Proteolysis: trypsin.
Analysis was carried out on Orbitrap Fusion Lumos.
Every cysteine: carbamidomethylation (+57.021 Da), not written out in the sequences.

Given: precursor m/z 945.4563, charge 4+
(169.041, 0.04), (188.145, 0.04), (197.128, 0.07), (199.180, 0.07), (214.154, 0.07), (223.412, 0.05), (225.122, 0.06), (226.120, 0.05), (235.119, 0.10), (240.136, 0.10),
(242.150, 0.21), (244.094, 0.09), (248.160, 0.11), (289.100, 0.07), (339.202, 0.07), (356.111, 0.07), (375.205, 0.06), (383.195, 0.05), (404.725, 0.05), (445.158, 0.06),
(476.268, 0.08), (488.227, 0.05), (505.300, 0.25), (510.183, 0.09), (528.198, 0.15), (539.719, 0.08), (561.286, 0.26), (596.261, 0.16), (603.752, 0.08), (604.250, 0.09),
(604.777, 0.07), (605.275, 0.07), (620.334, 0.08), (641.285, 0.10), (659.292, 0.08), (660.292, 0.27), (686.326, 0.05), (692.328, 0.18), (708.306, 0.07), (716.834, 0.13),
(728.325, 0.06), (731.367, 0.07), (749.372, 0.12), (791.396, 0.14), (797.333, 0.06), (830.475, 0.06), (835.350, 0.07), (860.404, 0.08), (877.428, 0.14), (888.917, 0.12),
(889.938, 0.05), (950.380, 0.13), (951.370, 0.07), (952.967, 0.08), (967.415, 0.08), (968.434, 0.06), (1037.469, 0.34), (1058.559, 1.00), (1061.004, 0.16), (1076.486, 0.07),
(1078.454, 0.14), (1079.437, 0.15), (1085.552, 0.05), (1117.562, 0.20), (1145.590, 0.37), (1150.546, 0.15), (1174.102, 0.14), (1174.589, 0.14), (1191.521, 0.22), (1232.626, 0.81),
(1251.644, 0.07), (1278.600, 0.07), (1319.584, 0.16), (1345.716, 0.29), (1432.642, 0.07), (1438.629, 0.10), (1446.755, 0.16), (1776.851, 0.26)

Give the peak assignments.
248.16 is y2; 505.30 is y5; 620.33 is y6; 749.37 is y7; 877.43 is y8; 1037.47 is y9; 1150.55 is y10; 1278.60 is y11; 1438.63 is y12; 1776.85 is y15; 888.92 is y15++; 952.97 is y16++; 1061.00 is y18++; 1117.56 is y19++; 1174.10 is y20++; 242.15 is b2; 339.20 is b3; 476.27 is b4; 1076.49 is b9; 1191.52 is b10; 596.26 is b10++; 1319.58 is b11; 660.29 is b11++; 1432.64 is b12; 716.83 is b12++; 731.37 is y7-H2O; 860.40 is y8-NH3; 225.12 is b2-NH3; 708.31 is b12-NH3++; 214.15 is a2

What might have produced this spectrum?
LQPHPMDEQDQLLLSEKPQLCQLCQEDGSLTK, 0.99
Likely also present: EEDATLSSPAVVMPTMGR (2+), giving 445.16 is b4; 561.29 is y5; 659.29 is b6; 692.33 is y6; 791.40 is y7; 1058.56 is y10; 1145.59 is y11; 1232.63 is y12; 1446.76 is y14